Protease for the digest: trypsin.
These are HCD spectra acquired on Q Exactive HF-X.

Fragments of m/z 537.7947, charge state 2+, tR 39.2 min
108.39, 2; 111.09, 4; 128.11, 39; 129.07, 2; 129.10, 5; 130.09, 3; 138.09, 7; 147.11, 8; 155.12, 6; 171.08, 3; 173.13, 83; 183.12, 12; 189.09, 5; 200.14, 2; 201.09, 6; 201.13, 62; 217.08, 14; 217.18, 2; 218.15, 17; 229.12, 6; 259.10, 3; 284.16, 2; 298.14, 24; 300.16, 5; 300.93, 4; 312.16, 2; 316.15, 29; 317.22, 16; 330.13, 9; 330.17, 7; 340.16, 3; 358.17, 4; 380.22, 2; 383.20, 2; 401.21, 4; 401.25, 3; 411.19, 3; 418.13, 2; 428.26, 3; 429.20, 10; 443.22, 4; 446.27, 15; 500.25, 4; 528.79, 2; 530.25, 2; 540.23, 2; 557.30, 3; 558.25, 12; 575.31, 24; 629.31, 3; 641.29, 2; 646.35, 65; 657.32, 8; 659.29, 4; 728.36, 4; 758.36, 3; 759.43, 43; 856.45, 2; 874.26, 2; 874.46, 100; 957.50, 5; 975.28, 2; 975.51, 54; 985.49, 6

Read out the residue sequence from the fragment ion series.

The neutral mass calculated from the precursor m/z 537.7947 and charge 2+ is 1073.575 Da.

Beginning at water plus a proton (19.018), read the y ions from the C-terminus:
y1 147.11: +128.09 = K
y2 218.15: +71.04 = A
y3 317.22: +99.07 = V
y4 446.27: +129.05 = E
y5 575.31: +129.04 = E
y6 646.35: +71.04 = A
y7 759.43: +113.08 = L/I
y8 874.46: +115.03 = D
y9 975.51: +101.05 = T
The gap from the last y ion to the whole peptide (MH+) is 99.07, which corresponds to V

b series, N-terminal residue first, counted from a proton (1.007):
b2 201.13: +200.12 = a gap that fits L/I + S, or T + V (order open)
b3 316.15: +115.02 = D
b 758.36: +442.21 = a gap, left open
The last b ion falls 298.21 short of MH+ minus water, which corresponds to a gap, left open

Record: peptide VTDLAEEVAK, matched; mass 1073.560 Da, calculated. Caveat: nothing in these steps tells L from I.

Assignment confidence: very strong, 99%
Ion assignments: 147.11 = y1 +K; 218.15 = y2 +A; 317.22 = y3 +V; 446.27 = y4 +E; 575.31 = y5 +E; 646.35 = y6 +A; 759.43 = y7 +L; 380.22 = y7++; 874.46 = y8 +D; 975.51 = y9 +T; 201.13 = b2 +VT; 316.15 = b3 +D; 758.36 = b7; 129.10 = y1-H2O; 130.09 = y1-NH3; 200.14 = y2-H2O; 428.26 = y4-H2O; 557.30 = y5-H2O; 856.45 = y8-H2O; 957.50 = y9-H2O; 183.12 = b2-H2O; 298.14 = b3-H2O; 173.13 = a2; 528.79 = p-H2O++; 189.09 = internal TD-CO; 217.08 = internal TD; 229.12 = internal DL; 259.10 = internal EE; 300.16 = internal DLA; 312.16 = internal TDL-H2O; 330.13 = internal AEE; 330.17 = internal TDL; 340.16 = internal EEV-H2O; 358.17 = internal EEV; 401.21 = internal TDLA; 443.22 = internal LAEE